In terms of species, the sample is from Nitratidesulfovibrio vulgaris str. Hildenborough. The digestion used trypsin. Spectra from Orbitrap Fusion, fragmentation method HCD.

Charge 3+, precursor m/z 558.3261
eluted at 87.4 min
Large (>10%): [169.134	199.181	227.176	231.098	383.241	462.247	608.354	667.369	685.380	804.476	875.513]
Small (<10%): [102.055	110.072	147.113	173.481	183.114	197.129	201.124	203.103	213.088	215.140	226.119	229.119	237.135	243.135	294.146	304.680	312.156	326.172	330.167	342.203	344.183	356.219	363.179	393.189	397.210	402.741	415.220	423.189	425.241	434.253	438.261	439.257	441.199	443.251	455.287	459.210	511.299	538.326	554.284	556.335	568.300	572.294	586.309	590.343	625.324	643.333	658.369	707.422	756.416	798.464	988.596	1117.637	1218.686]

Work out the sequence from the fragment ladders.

The 3+ precursor ion, m/z 558.3261, has neutral mass 1671.956 Da.

The y series goes from the C-terminus, and its starting value is water plus a proton (19.018):
y1 147.113: +128.095 = K
y3 383.241: +236.128 = a gap that may be H + V (this step gives no order)
y4 511.299: +128.058 = Q
y5 608.354: +97.055 = P
y6 707.422: +99.068 = V
y7 804.476: +97.054 = P
y8 875.513: +71.037 = A
y9 988.596: +113.083 = L/I
y10 1117.637: +129.041 = E
y11 1218.686: +101.049 = T
Gap from the last y ion to MH+: 454.28 = a gap that this step does not resolve

For the b series, read from the N-terminus and start from a proton (1.007):
b2 227.176: +226.169 = a gap consistent with L/I + L/I
b3 356.219: +129.043 = E
b4 455.287: +99.068 = V
b5 556.335: +101.048 = T
b6 685.380: +129.045 = E
b7 798.464: +113.084 = L/I

So far the sequence reads <gap 226.169>EVTELAPVPQ<gap 236.128>K, with masses in place of the unread parts. L is written for L/I.

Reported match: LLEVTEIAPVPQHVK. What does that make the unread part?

- LL: calculated 226.168, observed 226.169
- HV: calculated 236.127, observed 236.128
Whole peptide: calculated 1671.956 Da, measured 1671.956.

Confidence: near certain
Interpreted peaks: 147.113 [y1]; 383.241 [y3]; 511.299 [y4]; 608.354 [y5]; 304.680 [y5++]; 707.422 [y6]; 804.476 [y7]; 402.741 [y7++]; 875.513 [y8]; 438.261 [y8++]; 988.596 [y9]; 1117.637 [y10]; 1218.686 [y11]; 227.176 [b2]; 356.219 [b3]; 455.287 [b4]; 556.335 [b5]; 685.380 [b6]; 798.464 [b7]; 538.326 [b5-H2O]; 667.369 [b6-H2O]; 199.181 [a2]; 169.134 [PV-CO internal]; 183.114 [VT-H2O internal]; 197.129 [PV internal]; 201.124 [VT internal]; 203.103 [TE-CO internal]; 213.088 [TE-H2O internal]; 215.140 [LE-CO internal]; 226.119 [PQ internal]; 229.119 [EV internal]; 231.098 [TE internal]; 237.135 [HV internal]; 243.135 [LE internal]; 312.156 [EVT-H2O internal]; 326.172 [TEI-H2O internal]; 330.167 [EVT internal]; 342.203 [LEV internal]; 344.183 [TEI internal]; 363.179 [PQH internal]; 415.220 [TEIA internal]; 443.251 [LEVT internal]; 459.210 [EVTE internal]; 462.247 [VPQH internal]; 658.369 [PVPQHV internal]; 102.055 [imm E]; 110.072 [imm H]